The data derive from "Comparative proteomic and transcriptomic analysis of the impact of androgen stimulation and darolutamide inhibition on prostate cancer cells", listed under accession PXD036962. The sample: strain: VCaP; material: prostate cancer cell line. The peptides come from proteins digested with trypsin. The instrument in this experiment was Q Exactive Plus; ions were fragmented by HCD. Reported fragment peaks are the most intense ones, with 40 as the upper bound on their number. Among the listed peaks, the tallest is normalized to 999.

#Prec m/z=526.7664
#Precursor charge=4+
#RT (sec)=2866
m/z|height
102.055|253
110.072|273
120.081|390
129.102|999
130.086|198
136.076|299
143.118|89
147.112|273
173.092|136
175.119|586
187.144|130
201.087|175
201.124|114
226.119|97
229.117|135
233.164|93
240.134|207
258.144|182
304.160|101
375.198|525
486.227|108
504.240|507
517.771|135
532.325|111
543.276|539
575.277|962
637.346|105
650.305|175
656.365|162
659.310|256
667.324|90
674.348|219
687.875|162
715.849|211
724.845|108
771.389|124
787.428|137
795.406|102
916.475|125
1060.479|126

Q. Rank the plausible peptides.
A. KEEGVIDSSDKEIVAEAER
Confidence: 99%
Alternative assignments: nothing close

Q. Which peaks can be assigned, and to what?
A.
102.055 → E immonium
173.092 → int(AE-CO)
175.119 → y1
201.087 → int(AE)
201.124 → int(ID-CO)
229.117 → int(ID)
240.134 → b2-H2O
258.144 → b2
304.160 → y2
375.198 → y3
486.227 → y4-H2O
504.240 → y4
543.276 → b5
575.277 → y5
650.305 → b12-H2O 2+
656.365 → b6
659.310 → b12 2+
667.324 → y12 2+
674.348 → y6
715.849 → b13 2+
724.845 → y13 2+
771.389 → b7
787.428 → y7
916.475 → y8
1060.479 → b10

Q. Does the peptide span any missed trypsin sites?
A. 2, namely after K1 and K11.

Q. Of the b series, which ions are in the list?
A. b2, b5, b6, b7, b10, b12 and b13.